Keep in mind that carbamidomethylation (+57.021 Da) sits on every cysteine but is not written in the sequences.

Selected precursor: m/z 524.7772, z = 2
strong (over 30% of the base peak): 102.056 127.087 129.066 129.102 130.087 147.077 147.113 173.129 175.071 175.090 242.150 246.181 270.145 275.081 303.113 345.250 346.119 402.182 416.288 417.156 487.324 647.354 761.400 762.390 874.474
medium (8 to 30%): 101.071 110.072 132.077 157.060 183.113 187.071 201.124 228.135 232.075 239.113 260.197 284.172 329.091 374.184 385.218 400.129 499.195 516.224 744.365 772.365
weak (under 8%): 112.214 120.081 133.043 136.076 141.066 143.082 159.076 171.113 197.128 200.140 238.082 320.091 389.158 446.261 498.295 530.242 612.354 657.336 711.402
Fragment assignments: y1 +K 147.113; y2 +V 246.181; y3 +V 345.250; y4 +A 416.288; y5 +A 487.324; y6 +C 647.354; y7 +N 761.400; y8 +L 874.474; b2 +SS 175.071; y1-H2O 129.102; y1-NH3 130.087; y7-NH3 744.365; b2-H2O 157.060; b3-H2O 270.145; a2 147.077; internal AAV 242.150; internal CAA 303.113; internal NCA 346.119; internal CAAV 402.182; internal NCAA 417.156; C(cam) immonium 133.043
Ranking:
- SSLNCAAVVK: secure
Precursor error: +1.5 ppm
Cleavages seen: 8 of 9
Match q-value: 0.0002
Precursor neutral mass: 1047.540 Da
Order not shown by the fragments: none

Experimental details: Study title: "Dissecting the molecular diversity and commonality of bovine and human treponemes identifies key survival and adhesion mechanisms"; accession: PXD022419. The sample: organism: Treponema pedis; material: cell pellet. Peptides were generated by digestion with trypsin. Spectrometer: Q Exactive.